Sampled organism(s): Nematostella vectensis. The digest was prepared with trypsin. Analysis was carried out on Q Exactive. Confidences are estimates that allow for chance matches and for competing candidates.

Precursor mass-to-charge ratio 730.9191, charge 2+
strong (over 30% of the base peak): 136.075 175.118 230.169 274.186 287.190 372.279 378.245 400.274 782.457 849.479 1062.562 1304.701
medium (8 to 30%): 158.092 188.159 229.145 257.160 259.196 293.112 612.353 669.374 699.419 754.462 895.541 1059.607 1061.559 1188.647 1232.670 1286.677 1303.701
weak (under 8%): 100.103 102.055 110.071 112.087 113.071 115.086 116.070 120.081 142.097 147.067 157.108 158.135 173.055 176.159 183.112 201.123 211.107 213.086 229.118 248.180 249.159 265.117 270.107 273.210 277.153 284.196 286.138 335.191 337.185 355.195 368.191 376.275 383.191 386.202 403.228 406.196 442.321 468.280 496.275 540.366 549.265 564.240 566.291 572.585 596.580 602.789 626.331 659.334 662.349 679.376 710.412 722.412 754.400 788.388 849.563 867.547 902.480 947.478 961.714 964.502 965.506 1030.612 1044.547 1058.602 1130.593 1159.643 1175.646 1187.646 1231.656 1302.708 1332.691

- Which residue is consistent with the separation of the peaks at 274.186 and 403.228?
  The gap is 129.042, which matches glutamate (E), residue mass 129.043.

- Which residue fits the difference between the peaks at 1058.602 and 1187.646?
  Subtraction gives 129.044, which matches the residue mass of glutamate (E) (129.043).

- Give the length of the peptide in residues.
  Its length is 11 residues.

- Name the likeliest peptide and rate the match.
  (tmt)-GLPDGILYEVR (confidence 0.99)

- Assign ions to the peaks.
  274.19  y2
175.12  y1
287.19  b1
372.28  a2
400.27  b2
849.48  y7
230.17  tag ion
136.08  imm(Y)
782.46  b6
612.35  b4
1061.56  y9
895.54  b7
669.37  b5
158.09  y1-NH3
257.16  y2-NH3
754.46  a6
259.20  a1
293.11  int YE
112.09  imm(R-NH3)
270.11  int PDG
383.19  int LPDG
277.15  int LY
1187.65  b9
403.23  y3
679.38  y5
549.27  y4-NH3
1058.60  b8
249.16  int LY-CO
102.06  imm(E)
284.20  int GIL
496.28  int PDGIL
157.11  y1-H2O
386.20  y3-NH3
566.29  y4
229.12  int EV
213.09  int PD
201.12  int EV-CO
659.33  int PDGILY
1030.61  a8
406.20  int LYE
867.55  a7
265.12  int YE-CO
211.11  int EV-H2O
947.48  y8-NH3
964.50  y8
1159.64  a9
286.14  int DGI
662.35  y5-NH3
173.06  int DG

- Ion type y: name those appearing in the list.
  y1, y2, y3, y4, y5, y7, y8 and y9.

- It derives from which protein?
  6-pyruvoyl tetrahydrobiopterin synthase (NEMVEDRAFT_v1g242015, A7S0L6), residues 117 to 127.